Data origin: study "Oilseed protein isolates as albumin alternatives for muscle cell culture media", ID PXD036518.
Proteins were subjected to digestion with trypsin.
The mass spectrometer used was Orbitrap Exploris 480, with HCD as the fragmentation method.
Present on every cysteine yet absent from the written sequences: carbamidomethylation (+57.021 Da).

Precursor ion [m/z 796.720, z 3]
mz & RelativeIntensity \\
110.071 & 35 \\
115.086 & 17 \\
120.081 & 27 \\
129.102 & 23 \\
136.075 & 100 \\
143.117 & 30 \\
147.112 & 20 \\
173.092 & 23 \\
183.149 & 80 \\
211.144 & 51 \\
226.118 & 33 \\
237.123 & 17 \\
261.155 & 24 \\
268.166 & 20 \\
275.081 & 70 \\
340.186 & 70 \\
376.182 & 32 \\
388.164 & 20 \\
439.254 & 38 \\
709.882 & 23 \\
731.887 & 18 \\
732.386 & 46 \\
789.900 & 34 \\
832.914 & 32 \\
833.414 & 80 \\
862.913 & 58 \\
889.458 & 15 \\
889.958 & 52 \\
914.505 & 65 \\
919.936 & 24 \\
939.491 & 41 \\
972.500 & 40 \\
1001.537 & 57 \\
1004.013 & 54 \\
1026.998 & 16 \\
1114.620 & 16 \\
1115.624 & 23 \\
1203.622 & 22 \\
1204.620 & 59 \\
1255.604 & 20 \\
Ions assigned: 110.071 -> imm(H), 129.102 -> y1-H2O, 136.075 -> imm(Y), 147.112 -> y1, 173.092 -> b2, 261.155 -> y3, 376.182 -> y4, 388.164 -> y7-NH3++, 789.900 -> b15-H2O++, 862.913 -> y16++, 919.936 -> y17++, 1026.998 -> y19++, 1255.604 -> y11
Plausible peptides: {"ATYTLNPDGTVHVLNETWN(+0.98)GGK": 0.90}
Mods: deamidation on N19; Elemental formula: C105H158N28O36; Calculated monoisotopic mass: 2387.1394 Da; Measured neutral mass: 2387.138 Da; Stretches of unproven order: A1-T2, T4-L5, P7-V11, H12-W18